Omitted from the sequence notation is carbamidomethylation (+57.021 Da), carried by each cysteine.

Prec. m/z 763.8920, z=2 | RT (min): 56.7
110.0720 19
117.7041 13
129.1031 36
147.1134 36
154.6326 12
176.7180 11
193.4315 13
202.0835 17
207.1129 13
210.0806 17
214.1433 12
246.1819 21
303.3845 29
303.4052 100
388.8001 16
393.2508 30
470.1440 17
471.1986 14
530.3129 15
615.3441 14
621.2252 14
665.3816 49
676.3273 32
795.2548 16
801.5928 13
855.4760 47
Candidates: {"SNNNNKPEVHFVK": "99%"}
Molecular formula: C66H103N21O21 | Share of listed intensity explained: 35% | Backbone bonds with an ion: 6 of 12 | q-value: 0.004 | Protein: RE40518p (TwdlM, Q9VBE2) | Residues: 211-223 | Species: Drosophila melanogaster
Annotated peaks: 110.0720 is imm. H | 129.1031 is y1-H2O | 147.1134 is y1 | 202.0835 is b2 | 246.1819 is y2 | 393.2508 is y3 | 530.3129 is y4 | 855.4760 is y7

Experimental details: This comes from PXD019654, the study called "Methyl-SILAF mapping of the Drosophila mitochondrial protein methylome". Sampled organism(s): Drosophila melanogaster. Protease used: trypsin. MS2 fragmentation method: HCD.